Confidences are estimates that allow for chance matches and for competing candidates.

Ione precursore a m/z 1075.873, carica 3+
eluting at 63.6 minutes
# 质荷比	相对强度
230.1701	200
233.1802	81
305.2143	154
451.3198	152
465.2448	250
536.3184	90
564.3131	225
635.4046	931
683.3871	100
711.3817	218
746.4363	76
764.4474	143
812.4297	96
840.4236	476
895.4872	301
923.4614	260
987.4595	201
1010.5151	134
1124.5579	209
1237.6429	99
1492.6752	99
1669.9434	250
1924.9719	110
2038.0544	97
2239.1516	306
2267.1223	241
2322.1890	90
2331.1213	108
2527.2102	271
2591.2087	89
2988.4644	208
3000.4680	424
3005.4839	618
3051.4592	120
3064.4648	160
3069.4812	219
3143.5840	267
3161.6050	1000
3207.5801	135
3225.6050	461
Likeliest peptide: [+304.2071]-C[+57.0215]VFEM[+15.9949]PNENDK[+304.2071]LNDMEPSK[+304.2071] [almost certain]
PTMs: a TMTpro tag on the N-terminus, carbamidomethylation on C1, oxidation on M5, a TMTpro tag on K11 and a TMTpro tag on K19
Molecular formula: C119[13C]21H224N28[15N]6O45S3
Share of listed intensity explained: 65%
Backbone bonds with an ion: 13 of 18
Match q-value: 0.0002
Protein: Vesicle-associated membrane protein-associated protein A (Vapa, Q9Z270)
Residues: 128-146
Organism: Rattus norvegicus
Fragment assignments: 451.3198 [y1], 635.4046 [y3], 764.4474 [y4], 895.4872 [y5], 1010.5151 [y6], 1124.5579 [y7], 1237.6429 [y8], 1669.9434 [y9], 2239.1516 [y14], 465.2448 [b1], 564.3131 [b2], 711.3817 [b3], 840.4236 [b4], 987.4595 [b5], 2331.1213 [b14], 2591.2087 [b16], 746.4363 [y4-H2O], 2322.1890 [y15-CH4SO], 923.4614 [b5-CH4SO], 1492.6752 [b10-CH4SO], 1924.9719 [b11-CH4SO], 2038.0544 [b12-CH4SO], 2267.1223 [b14-CH4SO], 2527.2102 [b16-CH4SO], 536.3184 [a2], 683.3871 [a3], 812.4297 [a4], 3225.6050 [prec], 305.2143 [whole tag]

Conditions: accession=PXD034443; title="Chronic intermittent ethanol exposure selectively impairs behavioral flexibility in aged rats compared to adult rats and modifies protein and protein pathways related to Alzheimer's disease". Organism(s): Rattus norvegicus. The sample: material: hippocampus; time: young adult (8 weeks old at start); tmt mix: ethanol gavage and water gavage rats; fraction: 21. Digestion of the proteins employed trypsin. These spectra were measured on Q Exactive HF.